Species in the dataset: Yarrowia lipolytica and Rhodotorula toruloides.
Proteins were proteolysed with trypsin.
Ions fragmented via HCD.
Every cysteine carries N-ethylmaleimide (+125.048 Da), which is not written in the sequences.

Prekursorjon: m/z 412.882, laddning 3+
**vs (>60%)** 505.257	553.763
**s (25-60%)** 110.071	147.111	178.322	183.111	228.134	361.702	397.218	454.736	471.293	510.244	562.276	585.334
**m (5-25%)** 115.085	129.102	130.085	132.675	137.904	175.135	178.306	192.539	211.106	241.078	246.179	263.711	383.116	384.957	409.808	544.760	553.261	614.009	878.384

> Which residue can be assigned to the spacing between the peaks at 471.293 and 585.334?
The gap comes to 114.041. The residue that fits is asparagine (N), residue mass 114.043.

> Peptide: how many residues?
11 amino acid residues.

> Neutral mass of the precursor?
Taking the proton mass 1.00728 off the m/z and then multiplying by 3 gives 1235.624 Da.

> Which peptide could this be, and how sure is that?
1) LNTDAHNPQVK (secure)

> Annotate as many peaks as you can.
553.763 → y_10-NH3^2+
505.257 → y_9^2+
471.293 → y_4
562.276 → y_10^2+
585.334 → y_5
147.111 → y_1
397.218 → y_7^2+
110.071 → immonium H
454.736 → y_8^2+
361.702 → y_6^2+
228.134 → b_2
129.102 → y_1-H2O
246.179 → y_2
130.085 → y_1-NH3
211.106 → b_2-NH3

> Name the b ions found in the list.
b2.